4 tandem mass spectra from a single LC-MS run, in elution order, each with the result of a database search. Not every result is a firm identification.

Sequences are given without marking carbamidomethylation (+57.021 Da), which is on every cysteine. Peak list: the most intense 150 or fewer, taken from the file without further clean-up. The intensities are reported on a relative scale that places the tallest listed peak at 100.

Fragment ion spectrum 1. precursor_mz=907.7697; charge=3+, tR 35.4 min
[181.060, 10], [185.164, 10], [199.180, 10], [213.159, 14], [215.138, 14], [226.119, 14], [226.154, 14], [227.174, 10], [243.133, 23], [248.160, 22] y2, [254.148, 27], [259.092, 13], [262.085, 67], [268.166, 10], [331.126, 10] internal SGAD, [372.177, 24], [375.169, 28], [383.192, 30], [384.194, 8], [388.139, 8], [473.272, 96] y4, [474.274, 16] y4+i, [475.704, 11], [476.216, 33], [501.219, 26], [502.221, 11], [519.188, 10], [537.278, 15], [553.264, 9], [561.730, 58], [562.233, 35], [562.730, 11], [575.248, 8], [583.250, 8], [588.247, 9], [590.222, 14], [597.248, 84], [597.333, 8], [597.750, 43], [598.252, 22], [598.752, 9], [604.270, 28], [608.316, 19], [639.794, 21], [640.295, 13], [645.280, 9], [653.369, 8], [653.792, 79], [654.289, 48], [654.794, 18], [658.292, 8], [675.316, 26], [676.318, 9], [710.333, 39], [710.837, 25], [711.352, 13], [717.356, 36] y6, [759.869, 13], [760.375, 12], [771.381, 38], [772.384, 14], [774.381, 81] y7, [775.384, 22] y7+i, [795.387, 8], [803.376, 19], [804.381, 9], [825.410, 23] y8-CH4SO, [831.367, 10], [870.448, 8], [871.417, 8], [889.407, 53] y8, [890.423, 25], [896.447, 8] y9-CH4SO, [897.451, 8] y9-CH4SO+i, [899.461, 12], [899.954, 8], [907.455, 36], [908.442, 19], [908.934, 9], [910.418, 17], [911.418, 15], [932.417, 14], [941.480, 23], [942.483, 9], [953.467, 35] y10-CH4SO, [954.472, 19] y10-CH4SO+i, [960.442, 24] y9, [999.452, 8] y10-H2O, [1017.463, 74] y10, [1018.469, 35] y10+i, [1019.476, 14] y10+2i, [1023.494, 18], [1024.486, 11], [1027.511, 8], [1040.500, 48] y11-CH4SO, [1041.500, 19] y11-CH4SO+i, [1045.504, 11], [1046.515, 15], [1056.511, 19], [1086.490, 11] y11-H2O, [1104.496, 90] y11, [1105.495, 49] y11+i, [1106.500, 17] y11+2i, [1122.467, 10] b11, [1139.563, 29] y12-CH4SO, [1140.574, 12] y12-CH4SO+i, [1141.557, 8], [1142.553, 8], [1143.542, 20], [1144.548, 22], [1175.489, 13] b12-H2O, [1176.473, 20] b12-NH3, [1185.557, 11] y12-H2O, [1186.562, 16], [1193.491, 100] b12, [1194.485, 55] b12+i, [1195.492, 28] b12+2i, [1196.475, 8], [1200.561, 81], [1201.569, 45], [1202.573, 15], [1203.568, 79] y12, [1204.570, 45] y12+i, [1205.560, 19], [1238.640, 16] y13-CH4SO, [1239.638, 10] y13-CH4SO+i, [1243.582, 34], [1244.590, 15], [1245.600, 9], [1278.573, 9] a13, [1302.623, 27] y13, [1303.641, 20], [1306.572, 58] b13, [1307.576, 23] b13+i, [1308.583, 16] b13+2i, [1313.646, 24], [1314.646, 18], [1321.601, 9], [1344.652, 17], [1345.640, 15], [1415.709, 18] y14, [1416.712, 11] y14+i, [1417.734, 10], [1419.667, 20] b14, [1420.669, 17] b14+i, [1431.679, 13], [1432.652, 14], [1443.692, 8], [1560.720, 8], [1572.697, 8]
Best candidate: NMITGAAQM[+31.9898]DGAILVVSGADGPM[+15.9949]PQTK
Probability correct: 55%
Other candidates: NM[+31.9898]ITGAAQMDGAILVVSGADGPM[+15.9949]PQTK - 30%; something else - 15%
Positional isomers that this scan does not fully resolve.

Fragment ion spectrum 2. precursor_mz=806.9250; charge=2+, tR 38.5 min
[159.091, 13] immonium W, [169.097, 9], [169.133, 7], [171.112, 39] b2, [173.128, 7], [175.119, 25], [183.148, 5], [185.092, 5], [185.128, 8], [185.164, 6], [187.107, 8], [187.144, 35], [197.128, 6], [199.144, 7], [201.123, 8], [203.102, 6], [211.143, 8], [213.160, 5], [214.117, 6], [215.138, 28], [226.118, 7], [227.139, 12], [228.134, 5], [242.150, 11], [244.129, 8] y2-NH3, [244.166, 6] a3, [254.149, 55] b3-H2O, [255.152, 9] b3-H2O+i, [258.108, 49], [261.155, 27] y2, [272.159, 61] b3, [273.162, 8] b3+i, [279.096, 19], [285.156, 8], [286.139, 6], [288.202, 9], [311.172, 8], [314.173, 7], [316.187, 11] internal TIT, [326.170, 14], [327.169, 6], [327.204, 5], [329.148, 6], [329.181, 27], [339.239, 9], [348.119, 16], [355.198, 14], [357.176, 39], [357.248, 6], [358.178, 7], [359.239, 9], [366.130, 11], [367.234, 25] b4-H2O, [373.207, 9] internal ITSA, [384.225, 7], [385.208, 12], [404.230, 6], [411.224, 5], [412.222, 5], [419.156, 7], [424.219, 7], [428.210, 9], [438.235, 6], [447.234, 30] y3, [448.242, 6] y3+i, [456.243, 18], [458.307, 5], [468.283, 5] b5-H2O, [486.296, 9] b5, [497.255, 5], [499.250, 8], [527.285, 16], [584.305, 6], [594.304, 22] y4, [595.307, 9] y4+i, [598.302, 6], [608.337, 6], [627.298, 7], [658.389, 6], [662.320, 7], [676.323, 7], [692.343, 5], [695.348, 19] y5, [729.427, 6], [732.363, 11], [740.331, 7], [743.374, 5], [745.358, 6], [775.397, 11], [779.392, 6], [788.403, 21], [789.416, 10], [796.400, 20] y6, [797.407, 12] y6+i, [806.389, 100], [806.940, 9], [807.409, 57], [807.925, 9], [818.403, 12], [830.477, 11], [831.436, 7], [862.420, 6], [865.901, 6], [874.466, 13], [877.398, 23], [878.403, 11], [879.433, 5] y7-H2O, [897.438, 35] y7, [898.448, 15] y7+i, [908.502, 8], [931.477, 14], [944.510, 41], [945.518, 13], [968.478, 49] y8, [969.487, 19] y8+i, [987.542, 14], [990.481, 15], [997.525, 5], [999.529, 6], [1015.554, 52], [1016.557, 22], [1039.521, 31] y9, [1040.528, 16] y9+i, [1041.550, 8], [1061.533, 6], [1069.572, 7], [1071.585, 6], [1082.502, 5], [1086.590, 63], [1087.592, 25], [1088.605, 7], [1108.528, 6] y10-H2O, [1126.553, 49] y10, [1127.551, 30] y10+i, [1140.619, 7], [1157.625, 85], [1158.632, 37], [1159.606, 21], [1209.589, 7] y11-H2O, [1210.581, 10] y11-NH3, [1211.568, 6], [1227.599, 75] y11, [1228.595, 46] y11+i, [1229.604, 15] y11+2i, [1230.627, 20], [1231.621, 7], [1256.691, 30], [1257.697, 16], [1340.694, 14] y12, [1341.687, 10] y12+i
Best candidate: GITITSAATTTFWNK isolated at M+1
Probability correct: 99%
Calculated monoisotopic mass: 1610.8304 Da | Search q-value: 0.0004

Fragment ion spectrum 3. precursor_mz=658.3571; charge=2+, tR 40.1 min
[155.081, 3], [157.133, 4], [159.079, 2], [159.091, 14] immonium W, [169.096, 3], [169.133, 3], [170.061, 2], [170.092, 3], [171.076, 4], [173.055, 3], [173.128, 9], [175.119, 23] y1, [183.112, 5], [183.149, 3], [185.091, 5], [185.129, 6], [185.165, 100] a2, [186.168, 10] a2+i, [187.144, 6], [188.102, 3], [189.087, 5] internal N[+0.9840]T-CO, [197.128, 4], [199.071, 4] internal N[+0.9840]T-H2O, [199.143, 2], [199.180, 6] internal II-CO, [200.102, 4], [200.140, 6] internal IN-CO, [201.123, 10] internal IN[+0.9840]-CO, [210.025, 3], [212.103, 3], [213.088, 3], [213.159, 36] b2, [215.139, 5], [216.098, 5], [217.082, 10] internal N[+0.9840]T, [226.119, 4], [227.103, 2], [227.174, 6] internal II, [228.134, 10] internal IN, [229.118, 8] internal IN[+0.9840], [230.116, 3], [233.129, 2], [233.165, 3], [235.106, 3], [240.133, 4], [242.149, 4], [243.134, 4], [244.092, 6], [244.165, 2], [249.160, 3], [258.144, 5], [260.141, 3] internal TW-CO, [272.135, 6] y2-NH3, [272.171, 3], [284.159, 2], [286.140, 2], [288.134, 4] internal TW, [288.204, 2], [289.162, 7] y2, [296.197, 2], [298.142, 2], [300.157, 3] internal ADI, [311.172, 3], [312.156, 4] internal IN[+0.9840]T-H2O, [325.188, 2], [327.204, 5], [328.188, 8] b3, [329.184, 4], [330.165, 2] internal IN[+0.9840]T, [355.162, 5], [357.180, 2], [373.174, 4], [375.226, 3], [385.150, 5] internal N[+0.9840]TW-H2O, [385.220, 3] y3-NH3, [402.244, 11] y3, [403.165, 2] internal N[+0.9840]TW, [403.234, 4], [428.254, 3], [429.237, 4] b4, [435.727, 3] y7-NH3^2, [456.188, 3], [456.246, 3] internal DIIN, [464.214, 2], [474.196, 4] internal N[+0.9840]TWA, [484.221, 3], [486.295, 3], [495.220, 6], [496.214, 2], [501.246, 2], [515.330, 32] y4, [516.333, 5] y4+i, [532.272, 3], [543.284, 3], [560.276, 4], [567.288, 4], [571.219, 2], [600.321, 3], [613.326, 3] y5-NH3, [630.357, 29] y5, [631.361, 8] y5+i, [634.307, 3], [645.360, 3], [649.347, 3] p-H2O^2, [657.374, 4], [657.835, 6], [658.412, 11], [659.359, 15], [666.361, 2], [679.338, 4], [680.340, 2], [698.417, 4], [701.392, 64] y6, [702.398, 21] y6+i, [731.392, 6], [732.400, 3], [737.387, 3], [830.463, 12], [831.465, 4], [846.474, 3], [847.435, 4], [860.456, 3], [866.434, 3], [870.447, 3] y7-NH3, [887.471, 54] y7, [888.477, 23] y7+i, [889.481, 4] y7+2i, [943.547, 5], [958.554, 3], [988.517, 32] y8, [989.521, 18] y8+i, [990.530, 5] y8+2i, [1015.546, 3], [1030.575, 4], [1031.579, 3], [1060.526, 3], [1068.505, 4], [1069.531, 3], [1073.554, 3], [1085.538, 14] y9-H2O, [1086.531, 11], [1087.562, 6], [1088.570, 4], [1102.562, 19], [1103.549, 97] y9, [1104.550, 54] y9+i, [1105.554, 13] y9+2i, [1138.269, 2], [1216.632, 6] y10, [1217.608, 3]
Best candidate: VIN[+0.9840]TWADIINR
Probability correct: 98%
Calculated monoisotopic mass: 1314.6932 Da | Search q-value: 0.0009

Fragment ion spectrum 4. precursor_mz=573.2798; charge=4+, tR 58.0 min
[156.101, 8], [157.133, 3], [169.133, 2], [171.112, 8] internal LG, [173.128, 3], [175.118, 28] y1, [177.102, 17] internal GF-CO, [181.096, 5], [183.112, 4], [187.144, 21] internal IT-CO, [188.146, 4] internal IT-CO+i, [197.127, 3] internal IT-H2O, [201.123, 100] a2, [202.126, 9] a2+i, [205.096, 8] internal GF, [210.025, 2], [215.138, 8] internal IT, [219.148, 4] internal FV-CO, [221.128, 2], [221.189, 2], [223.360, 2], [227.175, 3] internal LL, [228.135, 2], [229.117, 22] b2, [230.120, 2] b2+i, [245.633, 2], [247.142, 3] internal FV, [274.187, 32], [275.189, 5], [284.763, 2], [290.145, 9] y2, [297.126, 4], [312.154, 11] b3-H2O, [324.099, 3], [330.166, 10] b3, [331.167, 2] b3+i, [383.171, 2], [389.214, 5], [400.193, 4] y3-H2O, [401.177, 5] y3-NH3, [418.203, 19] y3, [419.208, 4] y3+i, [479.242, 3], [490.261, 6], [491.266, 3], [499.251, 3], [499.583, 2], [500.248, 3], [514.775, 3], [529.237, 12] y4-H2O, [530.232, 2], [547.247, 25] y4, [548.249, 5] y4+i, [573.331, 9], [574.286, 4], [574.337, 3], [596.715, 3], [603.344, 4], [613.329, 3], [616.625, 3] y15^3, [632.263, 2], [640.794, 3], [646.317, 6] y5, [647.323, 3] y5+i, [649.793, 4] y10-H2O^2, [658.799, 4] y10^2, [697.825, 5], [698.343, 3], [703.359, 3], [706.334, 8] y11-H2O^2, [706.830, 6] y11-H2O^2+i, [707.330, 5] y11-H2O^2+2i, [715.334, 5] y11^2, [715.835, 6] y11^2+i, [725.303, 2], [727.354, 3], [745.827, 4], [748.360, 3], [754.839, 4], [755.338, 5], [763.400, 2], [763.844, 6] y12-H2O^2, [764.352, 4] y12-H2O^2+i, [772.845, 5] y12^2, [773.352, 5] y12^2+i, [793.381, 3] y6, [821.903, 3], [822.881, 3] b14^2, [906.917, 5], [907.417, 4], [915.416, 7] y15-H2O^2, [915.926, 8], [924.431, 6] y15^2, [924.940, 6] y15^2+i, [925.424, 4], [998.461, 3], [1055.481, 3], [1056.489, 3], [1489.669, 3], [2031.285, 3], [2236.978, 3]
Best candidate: DITLGFVDLLRDDFVEQDR with an aluminium ion in place of three protons (+23.958 Da); the site is not settled
Probability correct: 90%

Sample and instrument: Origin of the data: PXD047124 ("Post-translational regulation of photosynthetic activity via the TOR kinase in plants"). Sample: Nicotiana benthamiana. Experimental condition: material: leaf; treatment: biotin labelling; time: 30 min; extract: streptavidin enrichment of biotinylated proteins. Cleaved with trypsin. Run on Q Exactive, fragmented with HCD.